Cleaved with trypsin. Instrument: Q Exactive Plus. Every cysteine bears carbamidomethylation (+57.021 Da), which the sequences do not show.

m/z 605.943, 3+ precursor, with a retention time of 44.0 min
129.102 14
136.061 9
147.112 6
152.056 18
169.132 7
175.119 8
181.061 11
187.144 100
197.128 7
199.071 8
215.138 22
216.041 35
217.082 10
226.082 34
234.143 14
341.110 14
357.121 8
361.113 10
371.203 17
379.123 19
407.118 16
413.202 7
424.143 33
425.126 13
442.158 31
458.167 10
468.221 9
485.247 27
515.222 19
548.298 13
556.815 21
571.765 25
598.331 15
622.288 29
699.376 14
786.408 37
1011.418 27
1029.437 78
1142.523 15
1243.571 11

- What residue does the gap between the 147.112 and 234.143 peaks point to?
  Subtraction gives 87.031, which matches the residue mass of serine (S) (87.032).

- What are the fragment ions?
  {"187.144": "internal-TI-CO", "1029.437": "y8", "786.408": "y7", "216.041": "Y(ph) immonium", "226.082": "b2-H2O", "442.158": "b4-H2O", "622.288": "y10^2", "1011.418": "y8-H2O", "485.247": "y4", "571.765": "y9^2", "215.138": "internal-TI", "515.222": "y8^2", "371.203": "y3", "598.331": "y5", "1142.523": "y9", "234.143": "y2", "341.110": "b3-H2O", "129.102": "y1-H2O", "699.376": "y6", "1243.571": "y10", "458.167": "internal-TIY[Phospho]", "217.082": "internal-DT", "468.221": "y4-NH3", "199.071": "internal-DT-H2O", "357.121": "internal-IY[Phospho]", "197.128": "internal-TI-H2O", "147.112": "y1"}

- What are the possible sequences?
  1. ENDTITIY[Phospho]STINHSK	secure, 99%

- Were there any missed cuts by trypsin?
  No, none.